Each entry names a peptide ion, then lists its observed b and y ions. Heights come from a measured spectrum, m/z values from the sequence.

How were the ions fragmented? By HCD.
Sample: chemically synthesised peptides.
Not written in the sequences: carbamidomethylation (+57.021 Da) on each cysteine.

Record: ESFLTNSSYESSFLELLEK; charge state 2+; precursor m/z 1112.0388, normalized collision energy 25
147.1128	11	y1
217.0819	8	b2
276.1554	33	y2
364.1503	78	b3
389.2395	51	y3
477.2344	28	b4
502.3235	47	y4
578.2820	26	b5
631.3661	42	y5
692.3250	11	b6
744.4502	28	y6
779.3570	18	b7
866.3890	6	b8
873.9252	8	y15++
891.5186	22	y7
930.4673	19	y16++
978.5506	40	y8
1004.0015	15	y17++
1029.4524	5	b9
1065.5826	80	y9
1158.4950	9	b10
1194.6252	89	y10
1245.5270	7	b11
1357.6886	84	y11
1444.7206	100	y12
1479.6274	4	b13
1531.7527	92	y13
1592.7115	2	b14
1645.7955	97	y14
1721.7540	5	b15
1746.8433	94	y15
1834.8381	3	b16
1859.9272	12	y16

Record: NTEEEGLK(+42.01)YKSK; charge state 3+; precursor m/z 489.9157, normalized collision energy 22
147.1128	1	y1
216.0979	24	b2
234.1448	3	y2
263.1552	1	y4++
345.1405	2	b3
348.2080	4	y5++
362.2398	1	y3
433.2607	14	y7++
497.7820	16	y8++
525.3031	6	y4
562.3033	37	y9++
626.8246	100	y10++
677.3484	29	y11++
695.4086	4	y5
865.5142	1	y7

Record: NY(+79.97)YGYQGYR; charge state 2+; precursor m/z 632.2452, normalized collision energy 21
175.1190	6	y1
338.1823	3	y2
358.0799	89	b2
395.2037	22	y3
453.7089	2	y7++
521.1432	26	b3
523.2623	17	y4
575.2237	10	y8++
578.1647	7	b4
686.3256	13	y5
741.2280	8	b5
743.3471	51	y6
869.2866	8	b6
906.4105	100	y7
926.3080	1	b7
1089.3713	3	b8
1149.4401	6	y8

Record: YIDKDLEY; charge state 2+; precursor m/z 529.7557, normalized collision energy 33
182.0812	100	y1
277.1547	23	b2
311.1237	5	y2
392.1816	6	b3
439.2187	3	b7++
520.2766	3	b4
635.3035	35	b5
667.3297	10	y5
748.3876	19	b6
782.3567	44	y6
877.4302	19	b7